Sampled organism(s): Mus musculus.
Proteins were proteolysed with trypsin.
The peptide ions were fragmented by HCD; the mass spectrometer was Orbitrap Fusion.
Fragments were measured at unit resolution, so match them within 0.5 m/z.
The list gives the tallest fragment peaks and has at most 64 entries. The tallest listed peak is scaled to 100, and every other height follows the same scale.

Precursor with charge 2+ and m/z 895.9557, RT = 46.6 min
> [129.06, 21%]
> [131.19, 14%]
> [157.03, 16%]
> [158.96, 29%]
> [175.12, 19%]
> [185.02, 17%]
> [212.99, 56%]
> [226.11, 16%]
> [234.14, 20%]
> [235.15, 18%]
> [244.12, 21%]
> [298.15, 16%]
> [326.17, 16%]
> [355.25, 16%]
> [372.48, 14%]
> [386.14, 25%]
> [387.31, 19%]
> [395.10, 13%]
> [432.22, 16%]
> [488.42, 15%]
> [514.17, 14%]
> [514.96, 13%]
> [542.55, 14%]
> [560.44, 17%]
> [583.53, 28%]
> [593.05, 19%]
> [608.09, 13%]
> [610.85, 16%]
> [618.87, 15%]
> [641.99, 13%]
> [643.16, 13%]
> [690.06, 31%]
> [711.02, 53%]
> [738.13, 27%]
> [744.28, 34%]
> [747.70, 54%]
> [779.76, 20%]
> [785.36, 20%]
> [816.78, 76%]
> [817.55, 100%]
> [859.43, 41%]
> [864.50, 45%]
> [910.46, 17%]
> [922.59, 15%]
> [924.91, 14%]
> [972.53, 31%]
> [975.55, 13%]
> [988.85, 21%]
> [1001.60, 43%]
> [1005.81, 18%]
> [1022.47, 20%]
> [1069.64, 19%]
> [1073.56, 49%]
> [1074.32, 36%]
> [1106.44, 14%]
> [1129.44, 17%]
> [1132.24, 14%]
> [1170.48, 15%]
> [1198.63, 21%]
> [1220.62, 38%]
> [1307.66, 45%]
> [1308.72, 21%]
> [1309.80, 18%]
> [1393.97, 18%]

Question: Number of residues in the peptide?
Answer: A total of 16 residues.

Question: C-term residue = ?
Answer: Residue: arginine (R).

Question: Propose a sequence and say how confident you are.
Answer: SAPDISFTIDANKQQR (very high, 99%)

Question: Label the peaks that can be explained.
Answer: y14++ (816.78); y12++ (711.02); y9 (1073.56); y11 (1307.66); y7 (859.43); y10 (1220.62); y6 (744.28); y8 (972.53); b2 (158.96); y11 isotope (1308.72); y1 (175.12); y10++ (610.85); y1-H2O (157.03); a2 (131.19)

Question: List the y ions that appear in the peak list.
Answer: y1, y6, y7, y8, y9, y10, y11, y12 and y14.